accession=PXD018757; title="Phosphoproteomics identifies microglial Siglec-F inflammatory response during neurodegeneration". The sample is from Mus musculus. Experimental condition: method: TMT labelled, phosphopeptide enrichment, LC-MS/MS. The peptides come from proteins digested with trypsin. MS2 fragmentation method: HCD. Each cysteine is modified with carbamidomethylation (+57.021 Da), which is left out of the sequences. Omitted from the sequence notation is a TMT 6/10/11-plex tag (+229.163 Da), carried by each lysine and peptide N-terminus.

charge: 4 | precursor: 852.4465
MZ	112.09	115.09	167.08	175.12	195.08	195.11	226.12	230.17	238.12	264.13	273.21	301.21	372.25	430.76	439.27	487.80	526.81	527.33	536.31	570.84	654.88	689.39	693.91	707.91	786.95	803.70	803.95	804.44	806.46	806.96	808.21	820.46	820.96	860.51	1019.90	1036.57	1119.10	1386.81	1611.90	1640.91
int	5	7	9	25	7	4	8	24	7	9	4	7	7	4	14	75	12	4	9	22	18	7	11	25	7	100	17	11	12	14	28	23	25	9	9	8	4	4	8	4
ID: AATATRPPGPPPAPQPPS[Phospho]PAPS[Phospho]PPPRPALAR
Confidence: 90%
Also possible: none
Mods: phosphorylation on S18 and phosphorylation on S22
Theoretical neutral mass: 3405.7315 Da
Mass error: +7.4 ppm
Intensity explained: 52%
From protein: Proline-rich AKT1 substrate 1 (Akt1s1, Q9D1F4)
Species: Mus musculus
Order not shown by the fragments: T3-G9, P10-A13, P14-Q15, P16-S22, P24-R26, P27-A30
Peak annotations: immonium R-NH3 112.09 | y1 175.12 | internal PP 195.11 | internal PQ 226.12 | whole tag 230.17 | a1 273.21 | b1 301.21 | b2 372.25 | y8-NH3++ 430.76 | y8++ 439.27 | y9++ 487.80 | b9++ 526.81 | y5 527.33 | y11-H3PO4++ 570.84 | y13-H3PO4++ 654.88 | b13++ 707.91 | b15++ 820.46 | b15++ 13C 820.96 | y8-NH3 860.51